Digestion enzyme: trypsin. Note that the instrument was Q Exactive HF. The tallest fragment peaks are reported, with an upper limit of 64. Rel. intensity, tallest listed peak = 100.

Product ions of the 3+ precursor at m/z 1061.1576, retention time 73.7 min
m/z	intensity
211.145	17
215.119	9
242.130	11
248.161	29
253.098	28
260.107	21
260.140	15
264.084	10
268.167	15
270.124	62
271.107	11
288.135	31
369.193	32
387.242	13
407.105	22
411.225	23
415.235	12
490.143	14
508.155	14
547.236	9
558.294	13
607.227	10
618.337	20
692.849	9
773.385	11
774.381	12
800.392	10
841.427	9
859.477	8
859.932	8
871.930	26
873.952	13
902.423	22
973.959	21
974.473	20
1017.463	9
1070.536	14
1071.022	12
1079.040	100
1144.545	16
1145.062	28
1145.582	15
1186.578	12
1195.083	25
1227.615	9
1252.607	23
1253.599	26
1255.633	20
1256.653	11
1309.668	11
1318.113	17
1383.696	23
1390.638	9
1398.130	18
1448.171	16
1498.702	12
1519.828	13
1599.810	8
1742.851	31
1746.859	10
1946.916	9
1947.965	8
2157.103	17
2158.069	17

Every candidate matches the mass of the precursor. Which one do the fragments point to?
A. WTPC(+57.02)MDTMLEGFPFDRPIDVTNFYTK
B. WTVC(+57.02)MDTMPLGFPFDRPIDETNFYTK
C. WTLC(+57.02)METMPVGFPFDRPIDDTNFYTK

Answer: B
Matched ions (b and y): 7 for A, 21 for B and 5 for C.

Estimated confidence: 0.99
Identified fragments: 1079.040 -> y18++; 270.124 -> b2-H2O+; 369.193 -> b3-H2O+; 1742.851 -> y14+; 288.135 -> b2+; 248.161 -> y2+; 871.930 -> y14++; 1195.083 -> y20++; 1252.607 -> y21++; 411.225 -> y3+; 1383.696 -> y11+; 902.423 -> y7+; 407.105 -> int C(+57.02)MD; 260.107 -> int VC(+57.02); 973.959 -> y16++; 1398.130 -> y23++; 211.145 -> int PL; 1318.113 -> y22++; 2157.103 -> y18+; 1144.545 -> y19++; 268.167 -> int PLG; 260.140 -> a2+; 1070.536 -> y18-NH3++; 508.155 -> int C(+57.02)MDT; 558.294 -> y4+; 415.235 -> int PLGF; 1498.702 -> y12+; 1186.578 -> y20-NH3++; 773.385 -> y6+; 1946.916 -> y16+; 1017.463 -> y8+; 547.236 -> b4+